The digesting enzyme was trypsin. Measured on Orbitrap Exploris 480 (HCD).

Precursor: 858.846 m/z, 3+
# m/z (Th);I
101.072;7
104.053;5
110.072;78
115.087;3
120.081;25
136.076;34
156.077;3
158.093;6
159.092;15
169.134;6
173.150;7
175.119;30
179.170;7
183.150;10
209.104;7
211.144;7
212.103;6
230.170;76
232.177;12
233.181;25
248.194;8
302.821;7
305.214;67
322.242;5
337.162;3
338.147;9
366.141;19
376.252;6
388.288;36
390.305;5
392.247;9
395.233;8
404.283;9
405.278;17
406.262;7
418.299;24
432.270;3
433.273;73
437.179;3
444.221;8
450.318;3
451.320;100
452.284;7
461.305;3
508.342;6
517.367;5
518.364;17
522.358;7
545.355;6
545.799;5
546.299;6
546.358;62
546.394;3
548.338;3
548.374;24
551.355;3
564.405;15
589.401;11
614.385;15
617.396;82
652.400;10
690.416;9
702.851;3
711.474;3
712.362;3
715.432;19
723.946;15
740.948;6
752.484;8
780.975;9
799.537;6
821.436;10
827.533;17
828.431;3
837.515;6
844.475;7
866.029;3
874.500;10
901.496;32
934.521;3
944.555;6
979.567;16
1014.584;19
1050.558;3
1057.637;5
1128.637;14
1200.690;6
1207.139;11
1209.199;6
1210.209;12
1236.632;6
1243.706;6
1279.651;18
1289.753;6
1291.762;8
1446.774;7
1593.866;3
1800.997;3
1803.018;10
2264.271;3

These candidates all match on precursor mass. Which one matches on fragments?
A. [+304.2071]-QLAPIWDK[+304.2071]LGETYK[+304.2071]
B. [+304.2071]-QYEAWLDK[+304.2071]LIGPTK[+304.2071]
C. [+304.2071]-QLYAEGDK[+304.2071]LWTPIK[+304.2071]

Selected: A, [+304.2071]-QLAPIWDK[+304.2071]LGETYK[+304.2071].

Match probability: 0.99
Peak annotations:
m/z 451.32: y1 +K[+304.2071]
m/z 614.39: y2 +Y
m/z 715.43: y3 +T
m/z 844.48: y4 +E
m/z 901.50: y5 +G
m/z 1014.58: y6 +L
m/z 723.95: y7(2+) +K[+304.2071]
m/z 874.50: y9(2+) +WD
m/z 979.57: y11(2+) +PI
m/z 433.27: b1 +[+304.2071]-Q
m/z 546.36: b2 +L
m/z 617.40: b3 +A
m/z 827.53: b5 +PI
m/z 1128.64: b7 +WD
m/z 780.98: b8(2+) +K[+304.2071]
m/z 837.52: b9(2+) +L
m/z 866.03: b10(2+) +G
m/z 405.28: a1
m/z 518.36: a2
m/z 589.40: a3
m/z 799.54: a5
m/z 183.15: PI-CO internal
m/z 211.14: PI internal
m/z 546.39: K[+304.2071]L internal
m/z 548.34: DK[+304.2071] internal
m/z 944.56: PIWDK[+304.2071] internal
m/z 1057.64: PIWDK[+304.2071]L internal
m/z 101.07: Imm-Q
m/z 136.08: Imm-Y
m/z 159.09: Imm-W
m/z 305.21: cleaved tag